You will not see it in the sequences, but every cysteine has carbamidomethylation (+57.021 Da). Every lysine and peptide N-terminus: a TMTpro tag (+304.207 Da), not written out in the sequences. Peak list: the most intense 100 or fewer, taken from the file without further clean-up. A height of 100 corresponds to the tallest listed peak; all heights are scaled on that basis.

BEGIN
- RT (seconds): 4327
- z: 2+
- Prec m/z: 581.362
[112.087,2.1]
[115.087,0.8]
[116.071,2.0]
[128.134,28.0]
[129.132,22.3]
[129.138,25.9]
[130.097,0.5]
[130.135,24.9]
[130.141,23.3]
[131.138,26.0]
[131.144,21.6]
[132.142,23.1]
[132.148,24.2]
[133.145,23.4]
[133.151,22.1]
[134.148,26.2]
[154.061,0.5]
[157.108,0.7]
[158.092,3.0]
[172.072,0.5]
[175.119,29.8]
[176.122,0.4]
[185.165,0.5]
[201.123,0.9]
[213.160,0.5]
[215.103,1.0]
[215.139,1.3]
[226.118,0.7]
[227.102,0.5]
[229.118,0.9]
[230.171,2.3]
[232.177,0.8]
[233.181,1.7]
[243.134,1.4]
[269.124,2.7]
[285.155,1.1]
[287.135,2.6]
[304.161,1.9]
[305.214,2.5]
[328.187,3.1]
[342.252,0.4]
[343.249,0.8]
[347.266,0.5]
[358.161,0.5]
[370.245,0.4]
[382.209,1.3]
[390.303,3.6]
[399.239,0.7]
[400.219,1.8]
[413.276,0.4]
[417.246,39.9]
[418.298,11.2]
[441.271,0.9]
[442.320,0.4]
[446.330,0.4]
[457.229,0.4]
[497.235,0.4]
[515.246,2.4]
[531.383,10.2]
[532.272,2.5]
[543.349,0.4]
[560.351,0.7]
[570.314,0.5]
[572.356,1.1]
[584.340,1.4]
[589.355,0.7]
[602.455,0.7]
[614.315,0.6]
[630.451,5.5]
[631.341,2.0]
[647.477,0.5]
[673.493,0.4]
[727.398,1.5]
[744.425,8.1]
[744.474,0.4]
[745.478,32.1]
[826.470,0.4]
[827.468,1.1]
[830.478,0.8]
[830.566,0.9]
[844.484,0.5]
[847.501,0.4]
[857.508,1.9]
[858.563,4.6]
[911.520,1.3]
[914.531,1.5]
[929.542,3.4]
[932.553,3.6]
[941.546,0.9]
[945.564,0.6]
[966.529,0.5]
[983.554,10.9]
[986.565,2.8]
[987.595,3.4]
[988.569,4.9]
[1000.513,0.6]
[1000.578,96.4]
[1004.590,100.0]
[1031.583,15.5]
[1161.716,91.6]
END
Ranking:
1) ILVDLER 75%
2) LLVDLER 20%
These differ only by I and L, which have the same mass.
What each peak is (first sequence):
- 175.119: y1+
- 304.161: y2+
- 417.246: y3+
- 532.272: y4+
- 631.341: y5+
- 744.425: y6+
- 418.298: b1+
- 531.383: b2+
- 630.451: b3+
- 745.478: b4+
- 858.563: b5+
- 157.108: y1-H2O+
- 158.092: y1-NH3+
- 287.135: y2-NH3+
- 399.239: y3-H2O+
- 400.219: y3-NH3+
- 515.246: y4-NH3+
- 614.315: y5-NH3+
- 727.398: y6-NH3+
- 390.303: a1+
- 602.455: a3+
- 830.566: a5+
- 572.356: precursor-H2O++
- 1161.716: precursor+
- 328.187: int(LVD)
- 358.161: int(DLE)
- 441.271: int(LVDL)
- 457.229: int(VDLE)
- 112.087: immonium R-NH3
- 305.214: cleaved tag
- 128.134: tag reporter
- 129.132: tag reporter
- 129.138: tag reporter
- 130.135: tag reporter
- 130.141: tag reporter
- 131.138: tag reporter
- 131.144: tag reporter
- 132.142: tag reporter
- 132.148: tag reporter
- 133.145: tag reporter
- 133.151: tag reporter
- 134.148: tag reporter
- 176.122: y1+ isotope

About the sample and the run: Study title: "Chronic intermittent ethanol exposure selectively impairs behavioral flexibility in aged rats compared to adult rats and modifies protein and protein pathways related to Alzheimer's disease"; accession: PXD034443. The sample is from Rattus norvegicus. The sample: material: hippocampus; time: aged (70 weeks old at start); tmt mix: ethanol gavage and water gavage rats; fraction: 4. For digestion, trypsin was used. Data acquired on Q Exactive HF.